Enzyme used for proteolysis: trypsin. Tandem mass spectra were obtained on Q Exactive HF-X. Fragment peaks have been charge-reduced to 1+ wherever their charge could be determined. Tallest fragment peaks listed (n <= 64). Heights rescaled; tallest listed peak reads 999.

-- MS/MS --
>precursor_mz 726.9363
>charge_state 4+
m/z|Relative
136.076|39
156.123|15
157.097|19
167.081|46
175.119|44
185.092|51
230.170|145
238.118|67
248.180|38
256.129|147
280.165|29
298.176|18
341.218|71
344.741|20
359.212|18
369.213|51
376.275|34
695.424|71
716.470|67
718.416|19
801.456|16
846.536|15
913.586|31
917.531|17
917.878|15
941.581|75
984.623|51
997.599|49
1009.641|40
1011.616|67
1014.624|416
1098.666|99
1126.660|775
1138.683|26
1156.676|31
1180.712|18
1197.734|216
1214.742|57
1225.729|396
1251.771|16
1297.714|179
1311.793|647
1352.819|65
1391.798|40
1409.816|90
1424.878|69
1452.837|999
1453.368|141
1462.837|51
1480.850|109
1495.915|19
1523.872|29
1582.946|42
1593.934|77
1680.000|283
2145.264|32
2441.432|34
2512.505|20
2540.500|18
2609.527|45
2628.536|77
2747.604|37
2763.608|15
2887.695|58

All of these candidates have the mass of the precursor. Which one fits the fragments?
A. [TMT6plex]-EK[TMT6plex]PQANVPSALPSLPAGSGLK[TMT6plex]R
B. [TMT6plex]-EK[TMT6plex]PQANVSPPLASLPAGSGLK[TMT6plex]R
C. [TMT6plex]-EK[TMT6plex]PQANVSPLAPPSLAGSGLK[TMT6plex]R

A, which is [TMT6plex]-EK[TMT6plex]PQANVPSALPSLPAGSGLK[TMT6plex]R. Compare the matched b and y ions: 17 for A, 12 for B and 13 for C.

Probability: 0.99
Peak assignments:
157.097	int PS-CO
167.081	int PS-H2O
175.119	y1
185.092	int PS
230.170	cleaved tag
238.118	int PSA-H2O
256.129	int PSA
280.165	int LPS-H2O
298.176	int LPS
359.212	b1
369.213	int PSAL
716.470	b2
846.536	y6
913.586	a4
941.581	b4
997.599	y8-NH3
1014.624	y8
1098.666	a6
1126.660	b6
1197.734	a7
1214.742	y10
1225.729	b7
1311.793	y11
1391.798	b9-H2O
1409.816	b9
1424.878	y12
1462.837	b10-H2O
1480.850	b10
1495.915	y13
1582.946	y14
1593.934	b11
1680.000	y15